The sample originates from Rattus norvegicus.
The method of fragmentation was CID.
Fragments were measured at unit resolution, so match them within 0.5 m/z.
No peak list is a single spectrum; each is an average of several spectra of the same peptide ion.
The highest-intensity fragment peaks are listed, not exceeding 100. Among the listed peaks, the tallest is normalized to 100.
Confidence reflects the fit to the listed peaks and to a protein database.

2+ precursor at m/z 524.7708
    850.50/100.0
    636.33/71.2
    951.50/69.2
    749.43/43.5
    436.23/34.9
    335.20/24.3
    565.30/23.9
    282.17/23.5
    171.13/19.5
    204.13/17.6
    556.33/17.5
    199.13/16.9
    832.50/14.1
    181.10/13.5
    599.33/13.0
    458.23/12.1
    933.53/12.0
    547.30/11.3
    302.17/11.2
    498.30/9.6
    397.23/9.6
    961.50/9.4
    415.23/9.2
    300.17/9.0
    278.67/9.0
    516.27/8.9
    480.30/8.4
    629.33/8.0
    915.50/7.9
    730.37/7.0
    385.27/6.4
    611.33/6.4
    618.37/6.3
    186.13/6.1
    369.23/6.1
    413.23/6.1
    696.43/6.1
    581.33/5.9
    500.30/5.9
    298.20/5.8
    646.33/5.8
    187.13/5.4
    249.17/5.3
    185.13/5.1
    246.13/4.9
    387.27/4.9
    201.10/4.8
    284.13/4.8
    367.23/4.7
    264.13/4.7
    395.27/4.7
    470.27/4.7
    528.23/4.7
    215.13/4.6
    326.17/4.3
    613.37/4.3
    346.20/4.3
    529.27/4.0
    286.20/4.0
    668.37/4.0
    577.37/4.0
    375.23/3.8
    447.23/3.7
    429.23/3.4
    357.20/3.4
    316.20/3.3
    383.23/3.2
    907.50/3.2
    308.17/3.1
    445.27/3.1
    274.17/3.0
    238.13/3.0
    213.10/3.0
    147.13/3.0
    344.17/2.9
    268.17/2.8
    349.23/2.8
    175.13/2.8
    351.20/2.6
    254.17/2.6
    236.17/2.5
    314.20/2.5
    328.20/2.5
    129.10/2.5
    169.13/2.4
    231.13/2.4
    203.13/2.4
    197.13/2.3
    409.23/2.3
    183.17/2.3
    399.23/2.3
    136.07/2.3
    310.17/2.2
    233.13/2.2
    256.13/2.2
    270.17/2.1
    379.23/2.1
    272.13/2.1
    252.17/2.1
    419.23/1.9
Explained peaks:
* 147.13 = y1
* 204.13 = y2
* 335.20 = y3
* 436.23 = y4
* 565.30 = y5
* 636.33 = y6
* 749.43 = y7
* 850.50 = y8
* 951.50 = y9
* 199.13 = b2
* 300.17 = b3
* 413.23 = b4
* 613.37 = b6
* 129.10 = y1-H2O
* 186.13 = y2-H2O
* 419.23 = y4-NH3
* 547.30 = y5-H2O
* 618.37 = y6-H2O
* 832.50 = y8-H2O
* 933.53 = y9-H2O
* 181.10 = b2-H2O
* 282.17 = b3-H2O
* 395.27 = b4-H2O
* 696.43 = b7-H2O
* 171.13 = a2
* 272.13 = a3
* 385.27 = a4
Peptide: PTTLAETMGK
Estimated probability: 99%
Elemental formula: C44H77N11O16S; Intensity explained: 61%; Stretches of unproven order: none